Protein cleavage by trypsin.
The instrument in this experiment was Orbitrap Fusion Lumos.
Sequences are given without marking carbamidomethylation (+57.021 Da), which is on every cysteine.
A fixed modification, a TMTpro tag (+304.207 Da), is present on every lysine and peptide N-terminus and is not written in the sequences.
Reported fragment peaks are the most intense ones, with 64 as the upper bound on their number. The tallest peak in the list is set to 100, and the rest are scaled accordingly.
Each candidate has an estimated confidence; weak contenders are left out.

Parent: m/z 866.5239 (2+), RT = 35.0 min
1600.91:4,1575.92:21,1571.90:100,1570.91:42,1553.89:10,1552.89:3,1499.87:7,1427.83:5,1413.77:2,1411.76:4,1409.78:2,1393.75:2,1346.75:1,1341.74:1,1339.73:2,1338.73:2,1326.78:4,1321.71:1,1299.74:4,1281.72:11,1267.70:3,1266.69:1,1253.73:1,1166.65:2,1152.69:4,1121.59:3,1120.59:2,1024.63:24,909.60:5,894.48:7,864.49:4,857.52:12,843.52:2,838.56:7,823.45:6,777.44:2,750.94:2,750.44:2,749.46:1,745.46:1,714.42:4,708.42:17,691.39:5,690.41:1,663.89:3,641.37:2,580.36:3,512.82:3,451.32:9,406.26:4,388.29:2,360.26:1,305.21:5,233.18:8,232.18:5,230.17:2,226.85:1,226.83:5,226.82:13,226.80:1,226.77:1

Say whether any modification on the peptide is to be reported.
Negative.

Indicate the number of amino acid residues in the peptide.
Number of residues: 7.

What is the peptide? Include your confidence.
{"TKADQEK": "99%"}

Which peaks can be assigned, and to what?
mz,ion
451.32,y_1
580.36,y_2
708.42,y_3
823.45,y_4
894.48,y_5
1326.78,y_6
663.89,y_6²⁺
406.26,b_1
838.56,b_2
909.60,b_3
1024.63,b_4
512.82,b_4²⁺
1152.69,b_5
1281.72,b_6
641.37,b_6²⁺
690.41,y_3-H2O
691.39,y_3-NH3
1253.73,a_6
857.52,p-H2O²⁺
305.21,intact tag

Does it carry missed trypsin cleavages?
Number missed: 1, directly after K2.

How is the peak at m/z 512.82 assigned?
m/z 512.82 is due to b_4²⁺, that is, the first 4 residues (TKAD), charge 2+.

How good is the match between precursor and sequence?
theoretical_mz=866.5247; error=-0.9 ppm.

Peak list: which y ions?
y1, y2, y3, y4, y5 and y6.